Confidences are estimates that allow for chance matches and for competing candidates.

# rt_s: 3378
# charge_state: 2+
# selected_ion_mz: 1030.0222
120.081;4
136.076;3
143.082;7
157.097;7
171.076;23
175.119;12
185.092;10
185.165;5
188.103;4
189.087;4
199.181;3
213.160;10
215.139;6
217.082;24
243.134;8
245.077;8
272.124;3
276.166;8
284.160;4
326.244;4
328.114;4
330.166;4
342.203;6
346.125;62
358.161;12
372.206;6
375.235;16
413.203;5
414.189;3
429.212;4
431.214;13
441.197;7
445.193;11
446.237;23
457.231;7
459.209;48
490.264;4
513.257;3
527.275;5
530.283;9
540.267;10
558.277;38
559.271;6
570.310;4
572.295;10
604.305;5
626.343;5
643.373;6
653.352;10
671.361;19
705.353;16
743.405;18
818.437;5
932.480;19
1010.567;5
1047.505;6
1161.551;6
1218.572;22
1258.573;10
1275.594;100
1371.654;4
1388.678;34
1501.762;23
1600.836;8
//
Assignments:
| m/z | ion |
|---|---|
| 175.12 | y1 +R |
| 276.17 | y2 +T |
| 375.24 | y3 +V |
| 490.26 | y4 +D |
| 604.31 | y5 +N |
| 705.35 | y6 +T |
| 818.44 | y7 +I |
| 932.48 | y8 +N |
| 1047.51 | y9 +D |
| 1161.55 | y10 +N |
| 1218.57 | y11 +G |
| 1275.59 | y12 +G |
| 1388.68 | y13 +I |
| 1501.76 | y14 +L |
| 1600.84 | y15 +V |
| 217.08 | b2 +TD |
| 346.13 | b3 +E |
| 459.21 | b4 +I |
| 558.28 | b5 +V |
| 671.36 | b6 +L |
| 1258.57 | y12-NH3 |
| 1371.65 | y13-NH3 |
| 328.11 | b3-H2O |
| 441.20 | b4-H2O |
| 540.27 | b5-H2O |
| 653.35 | b6-H2O |
| 189.09 | a2 |
| 431.21 | a4 |
| 530.28 | a5 |
| 185.17 | int(IV-CO) |
| 213.16 | int(IV) |
| 215.14 | int(IT) |
| 243.13 | int(EI) |
| 245.08 | int(DE) |
| 326.24 | int(IVL) |
| 342.20 | int(EIV) |
| 358.16 | int(DEI) |
| 457.23 | int(DEIV) |
Match: TDEIVLIGGNDNITNDVTR
Probability correct: 99%
Modifications: none | Elemental formula: C85H143N25O34 | Cleavages seen: 17 of 18 | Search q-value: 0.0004 | Residues whose order the peaks leave open: T1-D2

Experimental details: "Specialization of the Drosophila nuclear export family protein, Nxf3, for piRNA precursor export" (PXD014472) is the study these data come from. Taxonomy: Drosophila melanogaster. The study asks how piRNA precursors from dual-strand clusters in Drosophila ovaries are exported from the nucleus, and identifies Bootlegger and Nxf3 as required factors. Nxf3 was immunoprecipitated from wild-type ovaries and its co-purifying proteins were identified by mass spectrometry. Experimental condition: strain: w1118; material: ovary; genotype: wild type (control); time: 3-5 days old; treatment: Nxf3 immunoprecipitation; extract: anti-Nxf3 immunoprecipitate, on-bead trypsin digest. Enzyme: trypsin. Measured on Q Exactive HF (HCD).